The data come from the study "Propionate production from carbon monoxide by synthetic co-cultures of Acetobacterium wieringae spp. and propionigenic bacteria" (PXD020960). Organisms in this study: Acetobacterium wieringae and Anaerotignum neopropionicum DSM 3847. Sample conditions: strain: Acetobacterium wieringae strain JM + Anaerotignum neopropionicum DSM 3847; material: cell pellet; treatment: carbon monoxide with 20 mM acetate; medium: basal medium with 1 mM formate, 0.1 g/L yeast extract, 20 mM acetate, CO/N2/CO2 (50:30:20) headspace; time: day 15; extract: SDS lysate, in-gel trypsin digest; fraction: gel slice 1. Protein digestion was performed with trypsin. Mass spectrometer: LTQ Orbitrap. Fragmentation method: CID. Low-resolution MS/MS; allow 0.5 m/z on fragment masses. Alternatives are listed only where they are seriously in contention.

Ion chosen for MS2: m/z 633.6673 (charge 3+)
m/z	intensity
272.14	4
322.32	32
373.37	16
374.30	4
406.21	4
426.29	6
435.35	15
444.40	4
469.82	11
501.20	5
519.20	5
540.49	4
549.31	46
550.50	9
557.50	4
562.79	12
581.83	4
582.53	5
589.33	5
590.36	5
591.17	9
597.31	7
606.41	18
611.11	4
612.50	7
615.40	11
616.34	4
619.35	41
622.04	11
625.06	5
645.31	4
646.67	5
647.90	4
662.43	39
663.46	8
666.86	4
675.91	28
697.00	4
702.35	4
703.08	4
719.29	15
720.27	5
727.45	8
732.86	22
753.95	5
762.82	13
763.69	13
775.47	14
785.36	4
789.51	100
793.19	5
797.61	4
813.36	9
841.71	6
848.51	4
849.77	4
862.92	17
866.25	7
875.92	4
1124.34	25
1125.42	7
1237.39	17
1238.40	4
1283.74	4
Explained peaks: 322.32 is y2, 435.35 is y3, 549.31 is y4, 662.43 is y5, 775.47 is y6, 591.17 is y9^2, 793.19 is y12^2, 606.41 is b5, 719.29 is b6, 1124.34 is b9, 562.79 is b9^2, 1237.39 is b10, 619.35 is b10^2, 675.91 is b11^2, 732.86 is b12^2, 789.51 is b13^2, 862.92 is b14^2, 589.33 is b5-17, 550.50 is y4 M+1, 663.46 is y5 M+1, 720.27 is b6 M+1, 1125.42 is b9 M+1, 1238.40 is b10 M+1
Suggested sequence: ISNYQLM[+15.9949]EELINLFR
Reliability: very likely
Modifications: oxidation on M7
Backbone bonds with an ion: 9 of 14
Order not fixed by the main ion series: I1-N3, Y4-Q5, M7-E9